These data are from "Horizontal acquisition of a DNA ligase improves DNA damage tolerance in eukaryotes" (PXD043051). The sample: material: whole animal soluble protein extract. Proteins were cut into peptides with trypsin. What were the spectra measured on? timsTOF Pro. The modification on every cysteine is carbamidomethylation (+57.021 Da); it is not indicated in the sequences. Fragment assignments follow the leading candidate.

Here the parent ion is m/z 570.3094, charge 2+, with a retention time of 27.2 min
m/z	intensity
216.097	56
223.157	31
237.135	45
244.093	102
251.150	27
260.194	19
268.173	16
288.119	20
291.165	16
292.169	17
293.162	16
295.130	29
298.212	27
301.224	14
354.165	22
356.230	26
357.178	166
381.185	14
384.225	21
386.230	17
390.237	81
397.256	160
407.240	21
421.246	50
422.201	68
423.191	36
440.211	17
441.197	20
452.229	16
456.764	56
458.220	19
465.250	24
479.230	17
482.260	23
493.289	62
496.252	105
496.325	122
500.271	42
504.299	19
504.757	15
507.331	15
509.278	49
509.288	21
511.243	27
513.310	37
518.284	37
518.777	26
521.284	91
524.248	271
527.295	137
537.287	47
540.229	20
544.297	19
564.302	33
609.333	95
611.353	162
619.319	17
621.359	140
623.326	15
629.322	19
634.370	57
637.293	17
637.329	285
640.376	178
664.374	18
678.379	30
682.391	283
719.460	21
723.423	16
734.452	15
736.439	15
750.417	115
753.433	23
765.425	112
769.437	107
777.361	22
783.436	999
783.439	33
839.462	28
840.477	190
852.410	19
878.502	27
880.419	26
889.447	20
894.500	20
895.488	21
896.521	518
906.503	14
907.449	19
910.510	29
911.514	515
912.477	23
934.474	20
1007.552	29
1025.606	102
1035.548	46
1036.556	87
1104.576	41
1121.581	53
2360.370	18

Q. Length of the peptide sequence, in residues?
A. Residue count: 10.

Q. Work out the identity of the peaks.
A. 260.19 = y2 +IK; 397.26 = y3 +H; 496.33 = y4 +V; 611.35 = y5 +D; 682.39 = y6 +A; 783.44 = y7 +T; 896.52 = y8 +I; 244.09 = b2 +NE; 357.18 = b3 +I; 458.22 = b4 +T; 880.42 = b8; 664.37 = y6-H2O; 765.43 = y7-H2O; 878.50 = y8-H2O; 1007.55 = y9-H2O; 440.21 = b4-H2O; 441.20 = b4-NH3; 216.10 = a2; 223.16 = int HI-CO; 237.14 = int VH; 251.15 = int HI; 288.12 = int TAD

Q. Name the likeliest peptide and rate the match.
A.
#1 NEITADVHIK (99%)

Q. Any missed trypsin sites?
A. Count: 0.